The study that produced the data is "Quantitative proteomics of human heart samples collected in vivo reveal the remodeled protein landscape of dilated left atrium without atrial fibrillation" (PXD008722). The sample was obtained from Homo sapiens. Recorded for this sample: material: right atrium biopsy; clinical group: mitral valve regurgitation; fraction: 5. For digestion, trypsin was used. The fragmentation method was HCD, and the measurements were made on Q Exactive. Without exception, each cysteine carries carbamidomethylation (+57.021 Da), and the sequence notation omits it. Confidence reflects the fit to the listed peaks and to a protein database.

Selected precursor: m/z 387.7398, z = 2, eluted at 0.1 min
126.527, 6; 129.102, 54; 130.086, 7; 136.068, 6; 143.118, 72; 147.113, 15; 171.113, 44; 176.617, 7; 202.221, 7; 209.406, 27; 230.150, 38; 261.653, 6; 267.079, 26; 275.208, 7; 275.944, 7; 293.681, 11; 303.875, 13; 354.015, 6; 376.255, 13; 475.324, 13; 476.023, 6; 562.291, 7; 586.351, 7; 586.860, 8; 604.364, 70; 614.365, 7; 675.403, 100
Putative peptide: VAEVTKK (99%)
Calculated monoisotopic mass: 773.4647 Da | Precursor error: +0.4 ppm | Cleavages seen: 6 of 6 | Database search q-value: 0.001 | From protein: Hydroxymethylglutaryl-CoA lyase, mitochondrial (HMGCL, P35914) | Residues: 185-191 | Taxon: Homo sapiens | Neutral mass: 773.465 Da
Annotation: y6 = 675.403; a2 = 143.118; y5 = 604.364; y1-H2O = 129.102; b2 = 171.113; int(TK) = 230.150; y1 = 147.113; y3 = 376.255; y4 = 475.324; y5-H2O++ = 293.681; y5-H2O = 586.351; y2 = 275.208; y1-NH3 = 130.086